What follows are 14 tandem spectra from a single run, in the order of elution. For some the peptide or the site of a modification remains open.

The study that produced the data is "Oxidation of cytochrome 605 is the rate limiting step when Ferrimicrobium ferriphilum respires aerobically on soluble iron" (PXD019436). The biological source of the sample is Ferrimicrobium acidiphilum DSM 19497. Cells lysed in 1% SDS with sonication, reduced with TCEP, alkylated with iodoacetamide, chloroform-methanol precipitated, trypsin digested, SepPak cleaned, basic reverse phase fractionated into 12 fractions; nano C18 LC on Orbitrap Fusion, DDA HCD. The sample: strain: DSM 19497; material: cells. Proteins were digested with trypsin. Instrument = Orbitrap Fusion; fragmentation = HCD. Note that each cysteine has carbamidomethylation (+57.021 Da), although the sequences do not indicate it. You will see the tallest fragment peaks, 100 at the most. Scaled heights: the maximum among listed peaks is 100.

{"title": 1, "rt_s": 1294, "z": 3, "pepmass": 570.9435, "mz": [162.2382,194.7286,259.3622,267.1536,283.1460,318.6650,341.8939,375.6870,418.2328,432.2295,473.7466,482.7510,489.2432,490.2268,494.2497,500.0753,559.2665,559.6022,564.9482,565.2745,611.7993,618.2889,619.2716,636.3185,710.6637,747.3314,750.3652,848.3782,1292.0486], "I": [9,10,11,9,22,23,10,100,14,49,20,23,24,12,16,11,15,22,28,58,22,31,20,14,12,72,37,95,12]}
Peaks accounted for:
ion	m/z
y4	489.24
y5	618.29
y6	747.33
y7	848.38
b4	494.25
b5(2+)	283.15
b6	636.32
b6(2+)	318.67
b7	750.37
b7(2+)	375.69
b8(2+)	432.23
b9(2+)	482.75
b11(2+)	611.80
b9-H2O(2+)	473.75
p-H2O(3+)	564.95
Leading candidate: AREHAANLTQ(+0.98)Q(+0.98)AENR (confidence 0.80); alternatively AREHAANLTQQ(+0.98)AEN(+0.98)R (confidence 0.10); alternatively AREHAANLTQ(+0.98)QAEN(+0.98)R (confidence 0.10)
The site of the modification is ambiguous.

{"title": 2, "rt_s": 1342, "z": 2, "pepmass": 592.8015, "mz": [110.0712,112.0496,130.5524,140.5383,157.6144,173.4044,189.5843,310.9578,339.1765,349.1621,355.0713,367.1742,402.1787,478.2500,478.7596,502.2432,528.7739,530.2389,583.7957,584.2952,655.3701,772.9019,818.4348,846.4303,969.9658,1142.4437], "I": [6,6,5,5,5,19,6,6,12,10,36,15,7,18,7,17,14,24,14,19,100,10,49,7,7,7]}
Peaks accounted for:
ion	m/z
y5	655.37
y6	818.43
y7(2+)	478.25
y8(2+)	528.77
b4	367.17
b5	530.24
b4-H2O	349.16
a4	339.18
a5	502.24
p-H2O(2+)	583.80
p-NH3(2+)	584.30
int(THY)	402.18
immonium H	110.07
Leading candidate: GATHYPFVHR (confidence 0.90)

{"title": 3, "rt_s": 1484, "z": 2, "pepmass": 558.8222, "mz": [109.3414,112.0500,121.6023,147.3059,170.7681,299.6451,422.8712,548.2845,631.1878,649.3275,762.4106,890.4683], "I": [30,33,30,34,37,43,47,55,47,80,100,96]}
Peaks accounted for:
ion	m/z
y5	548.28
y6	649.33
y7	762.41
y8	890.47
Leading candidate: LLQLTSNTAR (confidence 0.90)

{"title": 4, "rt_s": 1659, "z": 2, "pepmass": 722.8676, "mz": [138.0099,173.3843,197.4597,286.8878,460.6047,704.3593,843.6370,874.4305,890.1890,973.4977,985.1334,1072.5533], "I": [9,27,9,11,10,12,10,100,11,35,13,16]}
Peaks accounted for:
ion	m/z
y8	874.43
y9	973.50
y10	1072.55
Leading candidate: TAAEVVPVSSVDDR (confidence 0.60)

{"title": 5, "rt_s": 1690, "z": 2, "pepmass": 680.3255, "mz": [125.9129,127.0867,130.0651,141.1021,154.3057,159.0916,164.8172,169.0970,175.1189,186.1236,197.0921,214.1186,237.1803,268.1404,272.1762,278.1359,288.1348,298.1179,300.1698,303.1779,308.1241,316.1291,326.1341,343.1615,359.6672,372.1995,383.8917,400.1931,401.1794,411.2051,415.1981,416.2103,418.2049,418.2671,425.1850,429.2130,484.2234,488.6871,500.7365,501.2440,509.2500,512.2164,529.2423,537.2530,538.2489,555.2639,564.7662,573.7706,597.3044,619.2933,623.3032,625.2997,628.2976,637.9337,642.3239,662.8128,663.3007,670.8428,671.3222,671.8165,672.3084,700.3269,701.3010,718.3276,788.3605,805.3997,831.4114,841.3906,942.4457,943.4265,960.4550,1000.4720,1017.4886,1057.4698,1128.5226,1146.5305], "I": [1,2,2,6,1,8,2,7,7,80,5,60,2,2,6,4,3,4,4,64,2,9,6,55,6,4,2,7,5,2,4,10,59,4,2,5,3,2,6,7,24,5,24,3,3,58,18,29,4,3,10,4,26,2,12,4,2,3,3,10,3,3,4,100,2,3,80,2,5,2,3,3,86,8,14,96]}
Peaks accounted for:
ion	m/z
y1	175.12
y3	303.18
y4	418.20
y5	555.26
y5(2+)	278.14
y6	718.33
y6(2+)	359.67
y7	831.41
y7(2+)	416.21
y8	1017.49
y8(2+)	509.25
y9	1146.53
y9(2+)	573.77
y10(2+)	623.30
b2	214.12
b3	343.16
b4	529.24
b5	642.32
b7	942.45
b8	1057.47
y4-H2O	400.19
y4-NH3	401.18
y6-NH3	701.30
y8-NH3	1000.47
y8-NH3(2+)	500.74
y9-H2O	1128.52
y9-H2O(2+)	564.77
b2-NH3	197.09
b3-NH3	326.13
b4-NH3	512.22
b5-NH3	625.30
b6-NH3	788.36
a2	186.12
a4	501.24
p-H2O(2+)	671.32
p-NH3(2+)	671.82
int(WL-CO)	272.18
int(EW-CO)	288.13
int(EW-H2O)	298.12
int(WL)	300.17
int(EW)	316.13
int(EWL-H2O)	411.21
int(VEW)	415.20
int(EWL)	429.21
immonium W	159.09
Leading candidate: NVEWLYHN(+0.98)GAR (confidence 0.99)

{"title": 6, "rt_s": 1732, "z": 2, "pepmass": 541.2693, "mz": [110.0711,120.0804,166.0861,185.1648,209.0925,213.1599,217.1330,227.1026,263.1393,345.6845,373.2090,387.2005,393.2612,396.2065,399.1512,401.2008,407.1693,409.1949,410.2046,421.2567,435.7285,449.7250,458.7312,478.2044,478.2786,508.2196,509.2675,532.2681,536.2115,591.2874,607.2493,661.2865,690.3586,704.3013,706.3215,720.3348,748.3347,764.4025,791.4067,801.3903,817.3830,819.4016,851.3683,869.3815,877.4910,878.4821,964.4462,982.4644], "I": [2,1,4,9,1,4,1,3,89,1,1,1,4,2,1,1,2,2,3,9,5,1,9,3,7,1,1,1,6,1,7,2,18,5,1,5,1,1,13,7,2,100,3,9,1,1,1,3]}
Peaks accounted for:
ion	m/z
y1	166.09
y2	263.14
y6	661.29
y8	869.38
y9	982.46
b2	213.16
b4	421.26
b5	478.28
b7	690.36
b7(2+)	345.68
b8	819.40
b8(2+)	410.20
b9(2+)	458.73
y8-H2O	851.37
y9-H2O	964.45
b8-H2O	801.39
b8-H2O(2+)	401.20
b9-H2O(2+)	449.73
a2	185.16
a4	393.26
a8	791.41
p-H2O(2+)	532.27
int(EP-H2O)	209.09
int(EP)	227.10
int(GPDE)	399.15
int(HGPD)	407.17
immonium H	110.07
immonium F	120.08
Leading candidate: VLAHGPDEPF (confidence 0.99)

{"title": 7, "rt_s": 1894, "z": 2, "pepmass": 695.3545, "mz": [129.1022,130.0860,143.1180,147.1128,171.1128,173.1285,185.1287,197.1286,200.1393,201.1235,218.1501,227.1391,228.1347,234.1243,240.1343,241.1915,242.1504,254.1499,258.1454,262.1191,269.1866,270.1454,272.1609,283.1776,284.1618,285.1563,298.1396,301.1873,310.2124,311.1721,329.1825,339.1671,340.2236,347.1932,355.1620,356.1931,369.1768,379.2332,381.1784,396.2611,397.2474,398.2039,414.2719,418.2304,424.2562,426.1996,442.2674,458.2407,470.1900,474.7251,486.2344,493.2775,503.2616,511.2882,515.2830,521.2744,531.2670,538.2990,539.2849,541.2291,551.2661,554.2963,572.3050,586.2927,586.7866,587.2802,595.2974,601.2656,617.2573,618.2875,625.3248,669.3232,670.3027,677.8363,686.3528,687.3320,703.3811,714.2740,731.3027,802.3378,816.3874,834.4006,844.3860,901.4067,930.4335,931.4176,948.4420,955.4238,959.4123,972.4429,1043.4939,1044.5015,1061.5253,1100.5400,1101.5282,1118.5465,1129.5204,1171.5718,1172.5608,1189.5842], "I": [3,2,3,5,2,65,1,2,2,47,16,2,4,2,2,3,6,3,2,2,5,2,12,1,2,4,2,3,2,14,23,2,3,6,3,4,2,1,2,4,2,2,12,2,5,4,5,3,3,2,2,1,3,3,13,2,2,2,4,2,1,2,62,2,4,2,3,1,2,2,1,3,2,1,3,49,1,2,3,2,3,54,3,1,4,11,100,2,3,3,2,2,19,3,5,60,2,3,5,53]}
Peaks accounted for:
ion	m/z
y1	147.11
y2	218.15
y3	347.19
y4	418.23
y5	515.28
y6	572.31
y7	687.33
y8	834.40
y9	948.44
y9(2+)	474.73
y10	1061.53
y10(2+)	531.27
y11	1118.55
y12	1189.58
y12(2+)	595.30
b2	201.12
b3	272.16
b4	329.18
b5	442.27
b7	703.38
b12	1172.56
y1-H2O	129.10
y1-NH3	130.09
y2-H2O	200.14
y7-H2O	669.32
y7-NH3	670.30
y8-H2O	816.39
y9-H2O	930.43
y9-NH3	931.42
y10-NH3	1044.50
y11-H2O	1100.54
y11-NH3	1101.53
y11-NH3(2+)	551.27
y12-H2O	1171.57
y12-H2O(2+)	586.29
y12-NH3(2+)	586.79
b3-H2O	254.15
b4-H2O	311.17
b5-H2O	424.26
b6-H2O	538.30
b6-NH3	539.28
a2	173.13
a4	301.19
a5	414.27
p-H2O(2+)	686.35
int(GL-CO)	143.12
int(GL)	171.11
int(LA)	185.13
int(LN)	228.13
int(NF-CO)	234.12
int(LAG)	242.15
int(NF)	262.12
int(GLN)	285.16
int(PAQ(+0.98))	298.14
int(GPAQ(+0.98))	355.16
int(AGLN)	356.19
int(PAQ(+0.98)A)	369.18
Leading candidate: SLAGLNFDGPAQ(+0.98)AK (confidence 0.99)

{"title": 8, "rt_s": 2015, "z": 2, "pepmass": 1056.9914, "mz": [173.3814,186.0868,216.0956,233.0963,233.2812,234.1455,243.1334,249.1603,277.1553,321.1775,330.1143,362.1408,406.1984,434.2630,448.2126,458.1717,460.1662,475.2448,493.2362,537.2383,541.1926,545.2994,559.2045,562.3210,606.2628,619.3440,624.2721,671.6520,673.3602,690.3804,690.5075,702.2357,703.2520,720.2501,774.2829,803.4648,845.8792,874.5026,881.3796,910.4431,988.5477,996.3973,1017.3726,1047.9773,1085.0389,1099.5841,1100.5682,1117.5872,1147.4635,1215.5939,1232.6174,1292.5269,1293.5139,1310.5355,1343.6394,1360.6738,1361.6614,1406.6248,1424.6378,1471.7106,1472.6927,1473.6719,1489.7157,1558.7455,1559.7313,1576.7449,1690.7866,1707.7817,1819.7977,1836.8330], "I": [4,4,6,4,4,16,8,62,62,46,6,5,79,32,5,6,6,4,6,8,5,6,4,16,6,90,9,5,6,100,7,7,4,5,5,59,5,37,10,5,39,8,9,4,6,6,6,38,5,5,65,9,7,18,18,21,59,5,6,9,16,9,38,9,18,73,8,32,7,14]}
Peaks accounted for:
ion	m/z
y2	234.15
y3	321.18
y4	434.26
y5	562.32
y6	619.34
y7	690.38
y8	803.46
y9	874.50
y10	988.55
y11	1117.59
y12	1232.62
y13	1360.67
y14	1489.72
y15	1576.74
y16	1707.78
y17	1836.83
b2	277.16
b3	406.20
b4	537.24
b5	624.27
b7	881.38
b8	996.40
b11	1310.54
y5-NH3	545.30
y7-NH3	673.36
y11-H2O	1099.58
y11-NH3	1100.57
y12-NH3	1215.59
y13-NH3	1343.64
y14-H2O	1471.71
y14-NH3	1472.69
y15-H2O	1558.75
y15-NH3	1559.73
y16-NH3(2+)	845.88
y17-NH3	1819.80
b5-H2O	606.26
a2	249.16
int(NA)	186.09
int(LE)	243.13
int(SQ(+0.98)QD)	460.17
Leading candidate: YLEMSQ(+0.98)QDENALAGQLSSK (confidence 0.60); alternatively YLEMSQQ(+0.98)DENALAGQLSSK (confidence 0.40)
The site of the modification is ambiguous.

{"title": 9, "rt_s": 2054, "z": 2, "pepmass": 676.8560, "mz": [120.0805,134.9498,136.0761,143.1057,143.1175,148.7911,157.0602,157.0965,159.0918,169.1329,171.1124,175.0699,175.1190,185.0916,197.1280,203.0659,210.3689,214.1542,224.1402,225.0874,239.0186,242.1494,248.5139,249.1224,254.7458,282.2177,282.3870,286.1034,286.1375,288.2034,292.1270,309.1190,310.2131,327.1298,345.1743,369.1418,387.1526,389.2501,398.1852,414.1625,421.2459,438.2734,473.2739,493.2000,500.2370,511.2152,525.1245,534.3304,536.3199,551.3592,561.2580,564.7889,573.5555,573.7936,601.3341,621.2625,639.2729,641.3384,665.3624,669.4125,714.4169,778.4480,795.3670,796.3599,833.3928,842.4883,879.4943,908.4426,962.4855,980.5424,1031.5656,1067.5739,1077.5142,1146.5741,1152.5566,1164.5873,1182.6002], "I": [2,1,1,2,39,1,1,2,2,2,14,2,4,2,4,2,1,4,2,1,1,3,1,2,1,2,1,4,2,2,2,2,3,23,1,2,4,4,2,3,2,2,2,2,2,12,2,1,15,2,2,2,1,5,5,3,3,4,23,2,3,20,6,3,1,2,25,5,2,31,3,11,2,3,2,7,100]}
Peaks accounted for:
ion	m/z
y1	175.12
y2	288.20
y3	389.25
y4	536.32
y5	665.36
y6	778.45
y7	879.49
y8	980.54
y9	1067.57
y10	1182.60
y11(2+)	641.34
b2	171.11
b3	286.14
y10-H2O	1164.59
a2	143.12
int(N(+0.98)S-CO)	175.07
int(N(+0.98)S)	203.07
int(FT)	249.12
immonium F	120.08
Leading candidate: AVN(+0.98)STTLEFTLR (confidence 0.99)

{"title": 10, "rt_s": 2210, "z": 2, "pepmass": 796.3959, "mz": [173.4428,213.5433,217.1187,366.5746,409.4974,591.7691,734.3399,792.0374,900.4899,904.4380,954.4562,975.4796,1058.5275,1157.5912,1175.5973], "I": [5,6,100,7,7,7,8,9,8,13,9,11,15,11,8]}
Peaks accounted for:
ion	m/z
y2	217.12
b7	734.34
b9	904.44
b10	975.48
b12	1175.60
b12-H2O	1157.59
Leading candidate: ALAAYDELGATVAEPT (confidence 0.90)

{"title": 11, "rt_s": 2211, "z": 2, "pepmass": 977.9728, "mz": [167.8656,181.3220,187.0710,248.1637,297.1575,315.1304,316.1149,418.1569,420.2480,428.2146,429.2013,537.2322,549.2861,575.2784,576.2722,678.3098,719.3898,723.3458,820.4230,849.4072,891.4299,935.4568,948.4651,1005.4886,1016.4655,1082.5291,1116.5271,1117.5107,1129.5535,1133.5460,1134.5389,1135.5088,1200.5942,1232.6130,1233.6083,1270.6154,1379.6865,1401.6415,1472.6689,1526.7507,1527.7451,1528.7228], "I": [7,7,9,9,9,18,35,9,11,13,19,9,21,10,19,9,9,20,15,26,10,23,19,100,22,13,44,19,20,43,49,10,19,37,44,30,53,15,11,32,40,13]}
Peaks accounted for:
ion	m/z
y2	248.16
y4	420.25
y5	549.29
y7	719.39
y9	891.43
y10	948.47
y11	1005.49
y12	1133.55
y13	1232.61
y14	1379.69
y15	1526.75
y16(2+)	820.42
b2	187.07
b3	316.11
b4	429.20
b5	576.27
b6	723.35
y12-NH3	1116.53
y13 M+1	1233.61
y15 M+1	1527.75
Leading candidate: DAQ(+0.98)IFFVQGGGDAVETATK (confidence 0.98)

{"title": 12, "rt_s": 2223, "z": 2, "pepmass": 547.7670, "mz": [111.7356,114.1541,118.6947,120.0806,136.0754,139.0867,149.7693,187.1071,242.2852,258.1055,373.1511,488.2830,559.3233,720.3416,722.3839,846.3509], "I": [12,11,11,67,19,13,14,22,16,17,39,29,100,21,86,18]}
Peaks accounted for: no assignments
Leading candidate: unknown

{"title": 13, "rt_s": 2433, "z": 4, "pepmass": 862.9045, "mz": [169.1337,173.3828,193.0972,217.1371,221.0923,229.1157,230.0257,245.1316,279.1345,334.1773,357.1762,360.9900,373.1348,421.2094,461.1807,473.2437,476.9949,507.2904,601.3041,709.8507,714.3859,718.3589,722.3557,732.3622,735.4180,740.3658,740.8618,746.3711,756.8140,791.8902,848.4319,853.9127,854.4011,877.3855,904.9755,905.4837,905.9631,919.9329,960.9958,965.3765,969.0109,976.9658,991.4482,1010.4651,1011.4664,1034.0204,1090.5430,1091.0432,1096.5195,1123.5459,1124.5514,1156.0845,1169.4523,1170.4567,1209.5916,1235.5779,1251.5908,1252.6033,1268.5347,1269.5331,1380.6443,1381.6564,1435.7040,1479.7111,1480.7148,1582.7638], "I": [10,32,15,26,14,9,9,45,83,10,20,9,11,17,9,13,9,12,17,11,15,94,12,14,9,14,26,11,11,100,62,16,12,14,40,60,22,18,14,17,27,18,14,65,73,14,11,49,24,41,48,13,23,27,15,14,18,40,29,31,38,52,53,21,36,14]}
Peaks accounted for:
ion	m/z
y9	1096.52
y10	1209.59
y12	1435.70
y12(2+)	718.36
y13	1582.76
y13(2+)	791.89
y14(2+)	848.43
y15(2+)	904.98
y17(2+)	1034.02
y18(2+)	1091.04
b9	965.38
b11	1169.45
b12	1268.53
b16(2+)	877.39
y12-NH3(2+)	709.85
y16-NH3(2+)	961.00
int(NEQ(+0.98))	373.13
y15(2+) M+1	905.48
b11 M+1	1170.46
b12 M+1	1269.53
Leading candidate: SFDGHGNYSFGVNEQ(+0.98)LIFPEIDYDKIDATR (confidence 0.55); alternatively SFDGHGNYSFGVN(+0.98)EQLIFPEIDYDKIDATR (confidence 0.25)
The site of the modification is ambiguous.

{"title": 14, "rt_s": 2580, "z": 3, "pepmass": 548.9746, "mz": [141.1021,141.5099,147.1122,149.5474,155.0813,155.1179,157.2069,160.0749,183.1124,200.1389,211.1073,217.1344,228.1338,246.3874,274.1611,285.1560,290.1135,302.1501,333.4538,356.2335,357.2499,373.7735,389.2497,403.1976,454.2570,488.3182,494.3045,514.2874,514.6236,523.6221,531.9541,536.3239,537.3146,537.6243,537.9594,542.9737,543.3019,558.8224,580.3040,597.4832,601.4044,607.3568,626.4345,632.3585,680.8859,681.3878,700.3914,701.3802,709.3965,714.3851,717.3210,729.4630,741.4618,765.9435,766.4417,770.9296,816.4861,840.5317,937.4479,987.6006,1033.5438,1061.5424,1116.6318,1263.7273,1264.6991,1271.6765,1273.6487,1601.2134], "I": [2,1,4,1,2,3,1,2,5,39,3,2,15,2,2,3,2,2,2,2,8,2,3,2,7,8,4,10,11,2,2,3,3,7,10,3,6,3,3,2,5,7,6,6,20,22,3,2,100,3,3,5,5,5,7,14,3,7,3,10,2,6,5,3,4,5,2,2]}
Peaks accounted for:
ion	m/z
y1	147.11
y3	357.25
y5	626.43
y6	741.46
y7	840.53
y8	987.60
y8(2+)	494.30
y9	1116.63
y9(2+)	558.82
y10(2+)	632.36
y11(2+)	680.89
y11(3+)	454.26
y12(2+)	709.40
y13(2+)	765.94
b2	228.13
b3	285.16
y12-H2O(2+)	700.39
b2-NH3	211.11
a2	200.14
p-H2O(3+)	542.97
p-NH3(3+)	543.30
int(GP)	155.08
int(GPF)	302.15
y11(2+) M+1	681.39
y13(2+) M+1	766.44
Leading candidate: NLGPFEFVDRLPLK (confidence 0.99)